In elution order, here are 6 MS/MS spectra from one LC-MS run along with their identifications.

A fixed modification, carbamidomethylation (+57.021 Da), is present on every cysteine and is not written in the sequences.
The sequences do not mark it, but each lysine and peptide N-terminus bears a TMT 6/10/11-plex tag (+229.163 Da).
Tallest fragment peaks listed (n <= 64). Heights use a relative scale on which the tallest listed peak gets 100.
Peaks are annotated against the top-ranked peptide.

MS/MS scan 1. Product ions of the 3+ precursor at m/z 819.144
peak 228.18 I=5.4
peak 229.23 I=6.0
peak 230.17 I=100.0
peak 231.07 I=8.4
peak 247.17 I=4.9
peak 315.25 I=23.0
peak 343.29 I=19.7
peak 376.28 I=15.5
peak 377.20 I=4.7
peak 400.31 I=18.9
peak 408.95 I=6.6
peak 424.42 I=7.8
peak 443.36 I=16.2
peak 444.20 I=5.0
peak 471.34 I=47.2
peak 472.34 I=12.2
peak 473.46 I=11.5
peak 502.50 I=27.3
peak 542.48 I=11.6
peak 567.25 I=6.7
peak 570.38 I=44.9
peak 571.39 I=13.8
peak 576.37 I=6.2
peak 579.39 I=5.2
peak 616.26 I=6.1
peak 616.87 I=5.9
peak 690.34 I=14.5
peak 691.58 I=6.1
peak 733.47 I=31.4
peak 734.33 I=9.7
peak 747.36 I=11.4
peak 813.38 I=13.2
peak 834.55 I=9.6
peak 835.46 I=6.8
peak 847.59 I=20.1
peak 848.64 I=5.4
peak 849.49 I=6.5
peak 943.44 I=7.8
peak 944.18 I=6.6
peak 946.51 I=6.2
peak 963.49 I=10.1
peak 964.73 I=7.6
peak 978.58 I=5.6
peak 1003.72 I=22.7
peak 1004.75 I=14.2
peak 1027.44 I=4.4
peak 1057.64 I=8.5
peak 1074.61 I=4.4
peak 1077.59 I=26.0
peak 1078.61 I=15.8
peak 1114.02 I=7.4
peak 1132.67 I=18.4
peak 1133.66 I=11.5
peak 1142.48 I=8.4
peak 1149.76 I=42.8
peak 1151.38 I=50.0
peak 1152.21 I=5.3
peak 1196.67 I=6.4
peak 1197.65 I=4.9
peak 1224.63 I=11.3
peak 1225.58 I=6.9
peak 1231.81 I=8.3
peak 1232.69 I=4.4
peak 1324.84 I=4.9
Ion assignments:
  376.28 y1+ +K
  847.59 y3+ +NK
  424.42 y3++
  1003.72 y5+ +GV
  1132.67 y6+ +E
  1231.81 y7+ +V
  690.34 y8++ +F
  943.44 y13++
  343.29 b1+ +L
  400.31 b2+ +G
  471.34 b3+ +A
  570.38 b4+ +V
  834.55 b6+ +YT
  963.49 b7+ +E
  1077.59 b9+ +GG
  1224.63 b10+ +F
  315.25 a1+
  443.36 a3+
  542.48 a4+
  733.47 b5+ or y2+
  813.38 prec-H2O+++
  377.20 y1+ isotope
  472.34 b3+ isotope
  571.39 b4+ isotope
  848.64 y3+ isotope
  1004.75 y5+ isotope
  1078.61 b9+ isotope
  1133.66 y6+ isotope
  1225.58 b10+ isotope
  1232.69 y7+ isotope
Suggested sequence: LGAVYTEGGFVEGVNKK
Conf.: 99%
Modifications: only the fixed ones; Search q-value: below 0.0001; Source protein: Bile salt-activated lipase (Cel, Q64285); Precursor neutral mass: 2454.410 Da

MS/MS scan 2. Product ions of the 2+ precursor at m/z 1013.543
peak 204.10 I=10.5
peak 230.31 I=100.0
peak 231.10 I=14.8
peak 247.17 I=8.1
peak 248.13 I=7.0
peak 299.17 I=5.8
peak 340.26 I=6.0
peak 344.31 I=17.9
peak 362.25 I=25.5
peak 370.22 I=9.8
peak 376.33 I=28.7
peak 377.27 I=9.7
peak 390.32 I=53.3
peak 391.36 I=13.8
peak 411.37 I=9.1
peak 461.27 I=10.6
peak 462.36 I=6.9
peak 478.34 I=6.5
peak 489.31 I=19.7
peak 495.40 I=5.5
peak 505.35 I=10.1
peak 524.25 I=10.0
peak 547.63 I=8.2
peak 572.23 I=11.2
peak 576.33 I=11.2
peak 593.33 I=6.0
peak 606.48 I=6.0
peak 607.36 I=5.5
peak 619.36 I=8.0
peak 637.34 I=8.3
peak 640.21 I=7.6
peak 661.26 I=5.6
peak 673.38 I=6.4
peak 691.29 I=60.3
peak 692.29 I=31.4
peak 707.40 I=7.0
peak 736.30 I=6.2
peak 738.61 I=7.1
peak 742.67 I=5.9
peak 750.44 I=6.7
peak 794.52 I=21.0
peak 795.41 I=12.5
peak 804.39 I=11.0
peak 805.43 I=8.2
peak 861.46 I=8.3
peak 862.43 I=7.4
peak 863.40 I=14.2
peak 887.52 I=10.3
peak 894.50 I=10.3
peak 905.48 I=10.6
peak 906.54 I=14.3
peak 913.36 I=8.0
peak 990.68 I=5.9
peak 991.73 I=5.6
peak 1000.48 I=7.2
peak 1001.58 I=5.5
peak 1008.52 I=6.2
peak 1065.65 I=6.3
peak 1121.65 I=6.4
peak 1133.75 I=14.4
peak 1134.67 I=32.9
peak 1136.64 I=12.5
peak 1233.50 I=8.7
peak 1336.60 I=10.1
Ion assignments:
  376.33 y1+ +K
  505.35 y2+ +E
  606.48 y3+ +T
  707.40 y4+ +T
  794.52 y5+ +S
  1008.52 y7+ +DV
  1121.65 y8+ +L
  390.32 b1+ +C
  489.31 b2+ +V
  576.33 b3+ +S
  691.29 b4+ +D
  804.39 b5+ +L
  905.48 b6+ +T
  1133.75 b8+ +LD
  673.38 b4-H2O+
  887.52 b6-H2O+
  1000.48 b7-H2O+
  362.25 a1+
  461.27 a2+
  377.27 y1+ isotope
  391.36 b1+ isotope
  692.29 b4+ isotope
  795.41 y5+ isotope
Suggested sequence: CVSDLTLDVSTTEK
Conf.: 99%
Modifications: only the fixed ones; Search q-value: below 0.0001; Source protein: Integrin alpha-1 (Itga1, Q3V3R4); Precursor neutral mass: 2025.071 Da

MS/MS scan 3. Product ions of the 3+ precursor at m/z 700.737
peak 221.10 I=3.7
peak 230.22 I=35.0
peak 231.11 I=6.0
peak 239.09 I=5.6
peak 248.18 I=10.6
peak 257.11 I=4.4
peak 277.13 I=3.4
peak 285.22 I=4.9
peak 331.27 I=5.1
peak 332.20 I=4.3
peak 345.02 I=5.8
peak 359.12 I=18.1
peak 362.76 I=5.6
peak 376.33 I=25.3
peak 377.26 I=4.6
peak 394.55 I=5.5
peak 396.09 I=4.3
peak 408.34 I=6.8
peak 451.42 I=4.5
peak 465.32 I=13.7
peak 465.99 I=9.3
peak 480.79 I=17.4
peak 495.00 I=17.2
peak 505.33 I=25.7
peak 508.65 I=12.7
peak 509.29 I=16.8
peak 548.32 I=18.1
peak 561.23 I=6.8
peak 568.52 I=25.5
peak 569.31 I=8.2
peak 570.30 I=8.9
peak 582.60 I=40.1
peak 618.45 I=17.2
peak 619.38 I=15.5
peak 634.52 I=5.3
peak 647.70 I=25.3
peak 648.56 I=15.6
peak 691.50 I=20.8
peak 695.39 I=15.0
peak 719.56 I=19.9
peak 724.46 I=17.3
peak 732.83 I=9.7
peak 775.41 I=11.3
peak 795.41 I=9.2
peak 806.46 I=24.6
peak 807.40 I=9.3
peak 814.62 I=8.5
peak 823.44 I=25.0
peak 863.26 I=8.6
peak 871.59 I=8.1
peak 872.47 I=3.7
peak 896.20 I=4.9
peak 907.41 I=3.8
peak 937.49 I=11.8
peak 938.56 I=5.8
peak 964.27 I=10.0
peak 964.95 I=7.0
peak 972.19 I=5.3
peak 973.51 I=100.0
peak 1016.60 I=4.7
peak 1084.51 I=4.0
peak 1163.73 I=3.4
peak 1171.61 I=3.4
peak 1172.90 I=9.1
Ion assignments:
  376.33 y1+ +K
  505.33 y2+ +E
  618.45 y3+ +L
  719.56 y4+ +T
  806.46 y5+ +S
  937.49 y6+ +M
  1084.51 y7+ +F
  1171.61 y8+ +S
  871.59 y11++ +KVN
  359.12 b1+ +E
  408.34 b3++ +KV
  465.32 b4++ +N
  1016.60 b5+ +S
  509.29 b5++
  1163.73 b6+ +F
  582.60 b6++
  691.50 b8++ +MS
  863.26 b11++ +TLE
  634.52 y9-H2O++
  331.27 a1+
  377.26 y1+ isotope
  807.40 y5+ isotope
  938.56 y6+ isotope
Suggested sequence: EKVNSFMSTLEK
Conf.: 99%
Modifications: only the fixed ones; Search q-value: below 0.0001; Source protein: Apolipoprotein A-IV (Apoa4, P06728); Precursor neutral mass: 2099.189 Da

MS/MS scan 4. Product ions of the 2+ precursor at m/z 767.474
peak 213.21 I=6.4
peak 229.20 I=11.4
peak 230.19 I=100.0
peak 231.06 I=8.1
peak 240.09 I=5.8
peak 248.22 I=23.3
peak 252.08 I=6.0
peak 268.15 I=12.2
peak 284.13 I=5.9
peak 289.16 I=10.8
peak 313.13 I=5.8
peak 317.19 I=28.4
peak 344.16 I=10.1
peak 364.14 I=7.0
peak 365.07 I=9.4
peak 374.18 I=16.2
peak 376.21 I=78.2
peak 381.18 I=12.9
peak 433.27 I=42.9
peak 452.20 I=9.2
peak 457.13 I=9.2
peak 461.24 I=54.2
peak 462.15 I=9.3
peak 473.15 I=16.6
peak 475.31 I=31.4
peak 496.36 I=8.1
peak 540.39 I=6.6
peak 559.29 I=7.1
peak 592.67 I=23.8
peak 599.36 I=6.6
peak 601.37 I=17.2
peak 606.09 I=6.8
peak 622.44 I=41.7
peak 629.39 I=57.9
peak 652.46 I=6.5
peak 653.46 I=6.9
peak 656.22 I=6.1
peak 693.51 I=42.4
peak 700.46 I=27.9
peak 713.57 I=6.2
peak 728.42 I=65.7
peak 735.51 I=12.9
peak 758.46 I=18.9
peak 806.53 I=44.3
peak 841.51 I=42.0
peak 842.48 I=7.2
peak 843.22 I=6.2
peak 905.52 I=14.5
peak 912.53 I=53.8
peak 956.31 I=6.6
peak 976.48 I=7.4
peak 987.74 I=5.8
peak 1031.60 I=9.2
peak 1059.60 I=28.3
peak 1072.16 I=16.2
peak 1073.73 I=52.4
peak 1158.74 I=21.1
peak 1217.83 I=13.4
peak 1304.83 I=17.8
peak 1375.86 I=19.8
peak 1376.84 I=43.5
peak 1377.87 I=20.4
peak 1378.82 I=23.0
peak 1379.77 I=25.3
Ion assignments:
  376.21 y1+ +K
  475.31 y2+ +V
  622.44 y3+ +F
  693.51 y4+ +A
  806.53 y5+ +L
  905.52 y6+ +V
  1073.73 y8+ +PA
  1217.83 y10+ +GS
  317.19 b1+ +S
  374.18 b2+ +G
  461.24 b3+ +S
  629.39 b5+ +PA
  728.42 b6+ +V
  841.51 b7+ +L
  912.53 b8+ +A
  1059.60 b9+ +F
  1158.74 b10+ +V
  540.39 b4-H2O+
  289.16 a1+
  433.27 a3+
  601.37 a5+
  700.46 a6+
  1031.60 a9+
  758.46 prec-H2O++
  462.15 b3+ isotope
  842.48 b7+ isotope
Suggested sequence: SGSPAVLAFVK
Conf.: 99%
Modifications: only the fixed ones; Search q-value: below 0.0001; Source protein: Nuclear pore membrane glycoprotein 210 (Nup210, Q9QY81); Precursor neutral mass: 1532.933 Da

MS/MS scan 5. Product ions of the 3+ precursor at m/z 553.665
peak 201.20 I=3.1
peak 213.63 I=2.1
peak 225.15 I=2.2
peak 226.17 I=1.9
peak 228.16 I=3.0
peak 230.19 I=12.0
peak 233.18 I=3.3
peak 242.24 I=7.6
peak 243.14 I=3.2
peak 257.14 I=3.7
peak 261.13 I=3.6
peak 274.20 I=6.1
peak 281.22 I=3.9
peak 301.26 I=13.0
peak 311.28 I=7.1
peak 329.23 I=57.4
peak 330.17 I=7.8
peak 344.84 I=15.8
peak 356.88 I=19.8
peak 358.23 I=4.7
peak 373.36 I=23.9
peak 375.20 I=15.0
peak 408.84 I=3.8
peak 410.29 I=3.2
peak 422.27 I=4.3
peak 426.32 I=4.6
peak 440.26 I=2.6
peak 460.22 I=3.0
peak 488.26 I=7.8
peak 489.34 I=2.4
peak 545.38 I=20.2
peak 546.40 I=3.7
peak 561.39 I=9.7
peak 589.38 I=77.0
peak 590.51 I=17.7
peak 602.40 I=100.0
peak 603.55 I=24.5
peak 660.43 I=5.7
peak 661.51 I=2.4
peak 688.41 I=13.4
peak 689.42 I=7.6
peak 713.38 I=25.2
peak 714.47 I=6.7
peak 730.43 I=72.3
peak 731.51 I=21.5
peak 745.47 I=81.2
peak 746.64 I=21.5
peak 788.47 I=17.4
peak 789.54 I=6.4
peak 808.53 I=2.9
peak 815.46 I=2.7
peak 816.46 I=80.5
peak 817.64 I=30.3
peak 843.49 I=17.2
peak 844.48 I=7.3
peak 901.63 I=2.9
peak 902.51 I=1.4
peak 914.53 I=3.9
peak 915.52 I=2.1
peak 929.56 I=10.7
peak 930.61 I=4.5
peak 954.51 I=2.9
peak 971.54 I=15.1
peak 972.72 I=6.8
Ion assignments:
  274.20 y2+ +VR
  375.20 y3+ +T
  488.26 y4+ +L
  545.38 y5+ +G
  602.40 y6+ +G
  730.43 y7+ +Q
  843.49 y8+ +L
  422.27 y8++
  914.53 y9+ +A
  971.54 y10+ +G
  329.23 b1+ +V
  426.32 b2+ +P
  589.38 b3+ +Y
  688.41 b4+ +V
  344.84 b4++
  745.47 b5+ +G
  373.36 b5++
  816.46 b6+ +A
  929.56 b7+ +L
  257.14 y2-NH3+
  358.23 y3-NH3+
  713.38 y7-NH3+
  356.88 y7-H2O++
  954.51 y10-NH3+
  301.26 a1+
  561.39 a3+
  660.43 a4+
  788.47 a6+
  489.34 y4+ isotope
  546.40 y5+ isotope
  590.51 b3+ isotope
  603.55 y6+ isotope
  689.42 b4+ isotope
  714.47 y7-NH3+ isotope
  731.51 y7+ isotope
  746.64 b5+ isotope
  817.64 b6+ isotope
  844.48 y8+ isotope
  915.52 y9+ isotope
  930.61 b7+ isotope
  972.72 y10+ isotope
Suggested sequence: VPYVGALQGGLTVR
Conf.: 99%
Modifications: only the fixed ones; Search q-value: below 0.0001; Source protein: Galectin-4 (Lgals4, Q8K419); Precursor neutral mass: 1657.973 Da

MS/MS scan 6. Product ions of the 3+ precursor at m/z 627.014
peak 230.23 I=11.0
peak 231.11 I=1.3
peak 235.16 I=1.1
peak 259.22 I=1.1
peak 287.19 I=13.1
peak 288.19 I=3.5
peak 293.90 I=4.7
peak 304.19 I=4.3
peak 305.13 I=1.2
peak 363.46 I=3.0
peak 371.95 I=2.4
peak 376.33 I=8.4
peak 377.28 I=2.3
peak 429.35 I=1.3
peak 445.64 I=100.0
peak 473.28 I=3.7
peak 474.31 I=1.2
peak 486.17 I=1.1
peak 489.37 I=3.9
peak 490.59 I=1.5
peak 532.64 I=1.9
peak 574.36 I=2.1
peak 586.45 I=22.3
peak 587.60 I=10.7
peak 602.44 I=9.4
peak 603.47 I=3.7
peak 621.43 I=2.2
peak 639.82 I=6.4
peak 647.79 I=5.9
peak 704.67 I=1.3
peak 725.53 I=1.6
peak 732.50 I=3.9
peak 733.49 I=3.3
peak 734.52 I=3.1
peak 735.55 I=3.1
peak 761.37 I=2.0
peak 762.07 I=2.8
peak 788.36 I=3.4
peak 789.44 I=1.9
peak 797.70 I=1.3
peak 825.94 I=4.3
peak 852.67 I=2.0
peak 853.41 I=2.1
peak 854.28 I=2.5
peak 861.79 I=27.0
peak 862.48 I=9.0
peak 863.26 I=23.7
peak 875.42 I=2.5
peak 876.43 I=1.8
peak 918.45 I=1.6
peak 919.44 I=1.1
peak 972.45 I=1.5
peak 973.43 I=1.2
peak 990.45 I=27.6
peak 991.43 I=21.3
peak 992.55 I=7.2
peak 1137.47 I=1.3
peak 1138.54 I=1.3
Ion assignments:
  376.33 y1+ +K
  489.37 y2+ +L
  586.45 y3+ +P
  293.90 y3++
  371.95 y4++ +R
  445.64 y5++ +F
  287.19 b1+ +G
  473.28 b2+ +W
  602.44 b3+ +E
  788.36 b4+ +W
  875.42 b5+ +S
  990.45 b6+ +D
  647.79 b8++ +FR
  574.36 a3+
  377.28 y1+ isotope
  474.31 b2+ isotope
  587.60 y3+ isotope
  603.47 b3+ isotope
  789.44 b4+ isotope
  876.43 b5+ isotope
  991.43 b6+ isotope
Suggested sequence: GWEWSDFRPLK
Conf.: 99%
Modifications: only the fixed ones; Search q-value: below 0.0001; Source protein: Lymphocyte antigen 75 (Ly75, Q60767); Precursor neutral mass: 1878.020 Da

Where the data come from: In terms of species, the sample is from Mus musculus. Enzyme: trypsin. For these measurements the instrument was Orbitrap Eclipse. Expect fragment mass errors of up to 0.5 m/z.